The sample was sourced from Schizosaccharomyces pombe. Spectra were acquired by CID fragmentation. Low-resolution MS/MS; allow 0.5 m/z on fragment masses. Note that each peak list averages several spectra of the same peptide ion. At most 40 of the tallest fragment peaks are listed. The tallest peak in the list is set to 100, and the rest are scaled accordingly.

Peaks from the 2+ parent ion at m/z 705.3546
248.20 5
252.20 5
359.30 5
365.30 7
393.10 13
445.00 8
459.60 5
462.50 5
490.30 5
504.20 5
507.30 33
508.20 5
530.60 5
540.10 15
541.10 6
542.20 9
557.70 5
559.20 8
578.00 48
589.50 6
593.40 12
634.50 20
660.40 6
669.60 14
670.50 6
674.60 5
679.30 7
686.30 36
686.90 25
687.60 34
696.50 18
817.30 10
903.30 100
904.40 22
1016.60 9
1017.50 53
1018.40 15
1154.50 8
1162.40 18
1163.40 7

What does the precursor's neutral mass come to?
Evaluating 2 × (m/z − 1.00728) gives 1408.695 Da.

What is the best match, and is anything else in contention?
1. AALHNPNVSEETK - very high

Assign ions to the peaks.
248.20 is y2, 593.40 is y5, 903.30 is y8, 1017.50 is y9, 1154.50 is y10, 578.00 is y10++, 634.50 is y11++, 669.60 is y12++, 393.10 is b4, 507.30 is b5, 817.30 is b8, 1162.40 is b11, 490.30 is b5-NH3, 1016.60 is b10-NH3, 365.30 is a4, 696.50 is prec-H2O++, 508.20 is b5 13C, 1018.40 is y9 13C, 1163.40 is b11 13C